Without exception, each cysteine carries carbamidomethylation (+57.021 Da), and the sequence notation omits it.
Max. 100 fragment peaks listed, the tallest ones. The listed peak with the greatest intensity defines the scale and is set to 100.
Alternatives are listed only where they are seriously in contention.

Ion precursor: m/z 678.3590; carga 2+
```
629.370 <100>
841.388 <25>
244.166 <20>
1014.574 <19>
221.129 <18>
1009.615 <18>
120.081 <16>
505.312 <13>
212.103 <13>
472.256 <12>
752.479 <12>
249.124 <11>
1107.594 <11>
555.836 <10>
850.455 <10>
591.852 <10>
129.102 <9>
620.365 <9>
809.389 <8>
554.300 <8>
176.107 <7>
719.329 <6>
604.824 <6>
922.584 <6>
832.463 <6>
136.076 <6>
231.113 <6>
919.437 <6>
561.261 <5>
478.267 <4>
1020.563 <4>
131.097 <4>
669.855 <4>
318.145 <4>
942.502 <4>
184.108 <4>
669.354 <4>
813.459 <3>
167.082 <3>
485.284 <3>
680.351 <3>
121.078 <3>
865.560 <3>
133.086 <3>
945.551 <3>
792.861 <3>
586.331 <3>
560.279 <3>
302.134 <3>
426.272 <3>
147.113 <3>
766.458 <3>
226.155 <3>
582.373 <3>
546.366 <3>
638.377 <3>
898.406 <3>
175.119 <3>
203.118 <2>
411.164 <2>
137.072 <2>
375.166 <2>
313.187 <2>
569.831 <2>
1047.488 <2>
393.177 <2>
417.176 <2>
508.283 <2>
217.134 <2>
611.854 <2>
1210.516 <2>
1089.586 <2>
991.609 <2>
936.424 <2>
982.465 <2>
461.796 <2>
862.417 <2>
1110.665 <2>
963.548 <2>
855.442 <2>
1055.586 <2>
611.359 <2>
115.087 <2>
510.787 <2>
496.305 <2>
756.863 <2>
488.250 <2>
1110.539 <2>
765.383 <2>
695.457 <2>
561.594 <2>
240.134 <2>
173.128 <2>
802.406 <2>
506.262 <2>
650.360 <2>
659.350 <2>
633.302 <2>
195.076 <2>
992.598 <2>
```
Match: FTSGLGIRLS(+79.97)PK - near certain
Monoisotopic mass: 1354.7010 Da; Precursor error: +1.8 ppm; Intensity explained: 63%; Cleavages seen: 10 of 11; Protein match: Phosphatidylinositol 3,4,5-trisphosphate 3-phosphatase and protein-tyrosine-phosphatase PTEN2A (PTEN2A, Q9LT75); Taxon: Arabidopsis thaliana; Stretches of unproven order: G6-I7
Annotated peaks: y1 147.113; y2 244.166; y3 411.164; y5 680.351; y7 850.455; y8 963.548; y9 1020.563; y9^2+ 510.787; y10 1107.594; y10^2+ 554.300; y11^2+ 604.824; b2 249.124; b4 393.177; b5 506.262; b8 832.463; b9 945.551; y1-H2O 129.102; y2-H2O 226.155; y3-H3PO4 313.187; y4-H3PO4 426.272; y5-H3PO4 582.373; y6-H3PO4 695.457; y7-H3PO4 752.479; y8-H3PO4 865.560; y9-H3PO4 922.584; y9-H3PO4^2+ 461.796; y10-H3PO4 1009.615; y10-H2O 1089.586; y10-H3PO4^2+ 505.312; y11-H3PO4 1110.665; y11-H3PO4^2+ 555.836; b2-H2O 231.113; b3-H2O 318.145; b4-H2O 375.166; b5-H2O 488.250; b10-H3PO4 1014.574; a2 221.129; a5 478.267; parent-H3PO4^2+ 629.370; parent-H2O^2+ 669.354; Imm-F 120.081; parent-H2O^2+ M+1 669.855

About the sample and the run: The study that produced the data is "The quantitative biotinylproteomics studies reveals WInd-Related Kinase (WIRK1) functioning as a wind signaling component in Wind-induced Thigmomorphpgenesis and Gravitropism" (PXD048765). Sample species: Arabidopsis thaliana. Conditions of this sample: material: aerial parts; treatment: wind 4 m/s for 5 min; genotype: MKK1-TurboID transgenic. Instrument: Orbitrap Fusion Lumos.